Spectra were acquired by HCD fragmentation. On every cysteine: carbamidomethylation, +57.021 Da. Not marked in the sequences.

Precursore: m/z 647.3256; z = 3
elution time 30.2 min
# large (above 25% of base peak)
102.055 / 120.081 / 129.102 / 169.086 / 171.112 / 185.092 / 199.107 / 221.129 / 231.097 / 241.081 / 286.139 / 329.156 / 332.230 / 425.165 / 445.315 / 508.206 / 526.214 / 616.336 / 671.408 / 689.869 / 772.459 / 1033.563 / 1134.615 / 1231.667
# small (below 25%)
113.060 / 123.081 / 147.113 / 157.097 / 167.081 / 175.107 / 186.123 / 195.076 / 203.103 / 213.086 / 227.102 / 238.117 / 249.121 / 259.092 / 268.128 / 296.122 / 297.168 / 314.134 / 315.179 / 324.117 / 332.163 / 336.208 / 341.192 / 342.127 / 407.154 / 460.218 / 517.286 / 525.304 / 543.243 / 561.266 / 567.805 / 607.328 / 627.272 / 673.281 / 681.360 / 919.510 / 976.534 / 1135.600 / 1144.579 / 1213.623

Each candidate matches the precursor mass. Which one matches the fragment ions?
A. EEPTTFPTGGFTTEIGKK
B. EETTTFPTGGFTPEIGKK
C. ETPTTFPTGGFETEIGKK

B

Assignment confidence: 99%
Labelled peaks: a1 (102.06), F immonium (120.08), y1-H2O (129.10), y1 (147.11), internal-IG (171.11), internal-TT-CO (175.11), internal-TT-H2O (185.09), internal-GK (186.12), internal-PT (199.11), internal-TT (203.10), internal-TF-CO (221.13), internal-PE (227.10), a2 (231.10), b2-H2O (241.08), internal-TF (249.12), b2 (259.09), y3 (332.23), y6++ (336.21), b3-H2O (342.13), y4 (445.32), internal-PTGGF (460.22), y10++ (517.29), internal-PEIGK (525.30), internal-PTGGFT (561.27), y11++ (567.81), y12-H2O++ (607.33), y12++ (616.34), y6 (671.41), y13-NH3++ (681.36), y13++ (689.87), y7 (772.46), y8 (919.51), y9 (976.53), y10 (1033.56), y11 (1134.62), y12 (1231.67)